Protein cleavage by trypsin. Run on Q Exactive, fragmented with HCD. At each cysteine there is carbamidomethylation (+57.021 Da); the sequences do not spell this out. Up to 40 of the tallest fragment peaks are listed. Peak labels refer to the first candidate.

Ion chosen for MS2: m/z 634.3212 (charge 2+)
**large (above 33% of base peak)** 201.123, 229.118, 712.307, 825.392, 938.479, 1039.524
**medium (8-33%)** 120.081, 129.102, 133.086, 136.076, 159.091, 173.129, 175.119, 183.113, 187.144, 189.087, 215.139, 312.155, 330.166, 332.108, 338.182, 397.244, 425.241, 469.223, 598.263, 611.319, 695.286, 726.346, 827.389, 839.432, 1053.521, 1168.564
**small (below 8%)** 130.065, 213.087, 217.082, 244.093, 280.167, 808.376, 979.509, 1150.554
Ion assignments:
y8	1039.524
y6	825.392
y5	712.307
a2	201.123
b2	229.118
y7	938.479
b3	330.166
int TL-CO	187.144
b3-H2O	312.155
imm. Y	136.076
y3	469.223
y1	175.119
y4	598.263
y9	1168.564
int TL	215.139
b4-H2O	425.241
y2	338.182
y5-NH3	695.286
y9-H2O	1150.554
int NE	244.093
ID: VETLLNEMYR
Chance of being right: 0.99
Other contenders: none close
Modified residues: none | Molecular formula: C55H90N14O18S | Calculated monoisotopic mass: 1266.6278 Da | Matched intensity: 76% | Cleavages seen: 9 of 9 | Neutral mass: 1266.628 Da | Order not fixed by the main ion series: none